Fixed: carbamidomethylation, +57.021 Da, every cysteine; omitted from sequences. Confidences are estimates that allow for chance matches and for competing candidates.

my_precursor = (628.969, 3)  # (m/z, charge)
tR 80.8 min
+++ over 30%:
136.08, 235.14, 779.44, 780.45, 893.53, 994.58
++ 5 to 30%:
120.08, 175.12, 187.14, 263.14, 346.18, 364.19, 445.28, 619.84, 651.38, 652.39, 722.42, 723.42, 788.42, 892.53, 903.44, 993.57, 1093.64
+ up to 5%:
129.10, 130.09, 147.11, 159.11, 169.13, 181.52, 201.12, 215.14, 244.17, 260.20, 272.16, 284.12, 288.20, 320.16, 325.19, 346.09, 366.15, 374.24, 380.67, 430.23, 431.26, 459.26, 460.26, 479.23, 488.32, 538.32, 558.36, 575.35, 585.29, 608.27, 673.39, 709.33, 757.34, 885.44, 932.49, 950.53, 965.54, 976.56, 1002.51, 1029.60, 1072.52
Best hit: FAM[+15.9949]LETSSVDDDLANLK
Confidence: probable
Calculated mass: 1883.8823 Da
Share of listed intensity explained: 12%
Backbone bonds with an ion: 13 of 16
Protein: Membrane-associated protein VIPP1, chloroplastic (VIPP1, Q03943)
Protein positions: 257-273
Taxon: Pisum sativum
Neutral mass: 1883.885 Da
Residues whose order the peaks leave open: F1-M3
Peaks accounted for:
| m/z | ion |
|---|---|
| 120.08 | F immonium |
| 129.10 | y1-H2O |
| 130.09 | y1-NH3 |
| 147.11 | y1 |
| 260.20 | y2 |
| 366.15 | b3 |
| 374.24 | y3 |
| 445.28 | y4 |
| 479.23 | b4 |
| 558.36 | y5 |
| 608.27 | b5 |
| 673.39 | y6 |
| 709.33 | b6 |
| 788.42 | y7 |
| 885.44 | y8-H2O |
| 903.44 | y8 |
| 1002.51 | y9 |
| 1072.52 | y10-NH3 |
Likely co-fragmented peptide: YVTIGAYSLLR/2 at m/z 628.36, with y1 175.12, b2 263.14, y2 288.20, b3 364.19, y4 488.32, y5 651.38, y6 722.42, y7 779.44, y8 892.53, y9 993.57

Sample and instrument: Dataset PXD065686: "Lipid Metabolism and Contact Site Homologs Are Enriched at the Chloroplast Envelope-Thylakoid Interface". The sample was obtained from Lathyrus oleraceus. Proteins were proteolysed with trypsin. Instrument of acquisition: Orbitrap Eclipse.